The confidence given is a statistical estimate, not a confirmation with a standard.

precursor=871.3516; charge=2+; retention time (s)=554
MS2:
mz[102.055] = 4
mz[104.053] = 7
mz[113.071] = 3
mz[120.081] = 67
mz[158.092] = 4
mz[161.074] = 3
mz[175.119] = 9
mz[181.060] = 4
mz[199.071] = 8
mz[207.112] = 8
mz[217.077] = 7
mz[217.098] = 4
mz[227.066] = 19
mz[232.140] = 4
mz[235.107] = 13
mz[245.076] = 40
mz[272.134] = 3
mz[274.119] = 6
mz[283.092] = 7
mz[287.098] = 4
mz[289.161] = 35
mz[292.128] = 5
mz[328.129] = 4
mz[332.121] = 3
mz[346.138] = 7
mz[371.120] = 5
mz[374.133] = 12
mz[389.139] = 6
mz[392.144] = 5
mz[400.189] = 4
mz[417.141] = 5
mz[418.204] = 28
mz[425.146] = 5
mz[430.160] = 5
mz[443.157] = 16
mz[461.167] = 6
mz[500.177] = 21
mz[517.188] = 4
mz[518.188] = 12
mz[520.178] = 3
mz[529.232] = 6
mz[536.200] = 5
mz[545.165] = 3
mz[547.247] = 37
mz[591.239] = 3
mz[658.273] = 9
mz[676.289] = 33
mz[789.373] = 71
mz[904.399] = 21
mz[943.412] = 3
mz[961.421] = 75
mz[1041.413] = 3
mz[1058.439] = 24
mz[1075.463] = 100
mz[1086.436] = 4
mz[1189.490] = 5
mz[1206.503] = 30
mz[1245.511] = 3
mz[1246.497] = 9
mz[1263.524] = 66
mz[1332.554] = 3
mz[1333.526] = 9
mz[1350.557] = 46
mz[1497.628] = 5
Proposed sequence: EDFSGMNGDLEEEGGR - 0.99
Elemental formula: C69H104N20O31S | Monoisotopic mass: 1740.6897 Da | Bonds covered: 14 of 15
Interpreted peaks: a1+ = 102.055, immonium M = 104.053, immonium F = 120.081, y1-NH3+ = 158.092, y1+ = 175.119, FS-CO internal = 207.112, FS-H2O internal = 217.098, b2-H2O+ = 227.066, y2+ = 232.140, FS internal = 235.107, b2+ = 245.076, y3-NH3+ = 272.134, FSG-H2O internal = 274.119, NGD internal = 287.098, y3+ = 289.161, FSG internal = 292.128, b3-H2O+ = 374.133, b3+ = 392.144, y4-H2O+ = 400.189, y4+ = 418.204, b4-H2O+ = 461.167, b5-H2O+ = 518.188, y5-H2O+ = 529.232, b5+ = 536.200, y5+ = 547.247, y6-H2O+ = 658.273, y6+ = 676.289, y7+ = 789.373, y8+ = 904.399, y9-H2O+ = 943.412, y9+ = 961.421, y10-NH3+ = 1058.439, y10+ = 1075.463, y11+ = 1206.503, y12-H2O+ = 1245.511, y12-NH3+ = 1246.497, y12+ = 1263.524, y13-H2O+ = 1332.554, y13-NH3+ = 1333.526, y13+ = 1350.557, y14+ = 1497.628

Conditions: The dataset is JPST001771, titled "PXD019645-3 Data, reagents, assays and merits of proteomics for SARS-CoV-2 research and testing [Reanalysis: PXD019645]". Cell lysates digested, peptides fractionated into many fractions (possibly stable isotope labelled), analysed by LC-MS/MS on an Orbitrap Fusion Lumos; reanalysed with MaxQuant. Sample details: material: cells. Proteolysis was carried out with trypsin. Acquired on Orbitrap Fusion Lumos.